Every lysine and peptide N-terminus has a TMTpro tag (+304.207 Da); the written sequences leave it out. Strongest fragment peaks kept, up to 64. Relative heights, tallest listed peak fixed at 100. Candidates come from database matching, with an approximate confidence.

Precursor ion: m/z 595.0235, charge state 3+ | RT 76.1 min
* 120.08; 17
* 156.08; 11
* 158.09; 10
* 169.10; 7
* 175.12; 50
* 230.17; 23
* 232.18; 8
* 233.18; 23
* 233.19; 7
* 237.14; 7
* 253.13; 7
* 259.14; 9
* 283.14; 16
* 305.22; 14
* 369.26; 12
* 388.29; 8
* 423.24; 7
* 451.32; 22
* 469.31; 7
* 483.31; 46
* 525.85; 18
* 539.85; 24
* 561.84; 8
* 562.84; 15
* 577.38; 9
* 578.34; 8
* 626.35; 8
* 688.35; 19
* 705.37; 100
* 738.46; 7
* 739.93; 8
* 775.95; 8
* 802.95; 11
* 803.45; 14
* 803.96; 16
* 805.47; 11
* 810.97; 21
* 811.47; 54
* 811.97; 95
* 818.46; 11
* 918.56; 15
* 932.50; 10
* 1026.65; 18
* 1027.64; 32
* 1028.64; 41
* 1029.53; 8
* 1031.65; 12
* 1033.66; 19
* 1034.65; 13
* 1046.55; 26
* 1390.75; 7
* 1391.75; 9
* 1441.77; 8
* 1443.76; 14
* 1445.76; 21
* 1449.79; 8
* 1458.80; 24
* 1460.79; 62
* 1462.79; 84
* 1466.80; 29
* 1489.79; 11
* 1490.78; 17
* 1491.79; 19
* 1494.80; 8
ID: KNNIPANFTR (very high, 99%)
PTMs: only the fixed ones
Theoretical neutral mass: 1782.0397 Da
Error: +5.0 ppm
Backbone bonds with an ion: 6 of 9
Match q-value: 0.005
Taxon: Mus musculus
Stretches of unproven order: P5-N7, F8-T9
Labelled peaks: 175.12 = y1, 423.24 = y3, 705.37 = y6, 818.46 = y7, 932.50 = y8, 1046.55 = y9, 369.26 = b1 2+, 483.31 = b3 2+, 539.85 = b4 2+, 158.09 = y1-NH3, 259.14 = y2-NH3, 688.35 = y6-NH3, 1029.53 = y9-NH3, 283.14 = internal PAN, 120.08 = imm(F), 305.22 = tag ion

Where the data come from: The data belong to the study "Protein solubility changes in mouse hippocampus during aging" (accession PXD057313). The sample originates from Mus musculus. Cleavage enzyme: trypsin. The fragmentation method was HCD, and the measurements were made on Orbitrap Exploris 480.